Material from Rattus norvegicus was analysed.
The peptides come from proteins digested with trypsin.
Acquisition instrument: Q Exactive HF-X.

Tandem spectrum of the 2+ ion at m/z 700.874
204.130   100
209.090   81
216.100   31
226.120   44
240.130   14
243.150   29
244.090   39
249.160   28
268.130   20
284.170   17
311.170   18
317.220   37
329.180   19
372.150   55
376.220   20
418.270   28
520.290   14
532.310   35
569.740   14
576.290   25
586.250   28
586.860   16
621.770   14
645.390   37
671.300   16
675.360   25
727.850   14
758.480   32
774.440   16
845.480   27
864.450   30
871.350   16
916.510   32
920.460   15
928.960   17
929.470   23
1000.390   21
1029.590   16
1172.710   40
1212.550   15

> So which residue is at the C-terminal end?
Lysine, written K.

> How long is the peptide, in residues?
It contains 13 residues.

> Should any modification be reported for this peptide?
No, none to report.

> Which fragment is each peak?
y3 (376.220); y5 (576.290); y6 (675.360); y7 (774.440); y8 (845.480); y9 (916.510); y10 (1029.590); b2 (244.090); b3 (372.150); y6-18(2+) (329.180); a2 (216.100)

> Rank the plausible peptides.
{"NEQLAAVVAETQK": "near certain, 99%"}

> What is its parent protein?
Arginase-1 (Arg1, P07824), residues 77 to 89.

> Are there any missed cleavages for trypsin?
The peptide contains none.

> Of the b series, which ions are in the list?
b2 and b3.

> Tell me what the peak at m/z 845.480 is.
Assignment for m/z 845.480: y8, i.e. the last 8 residues (AVVAETQK), charge 1+.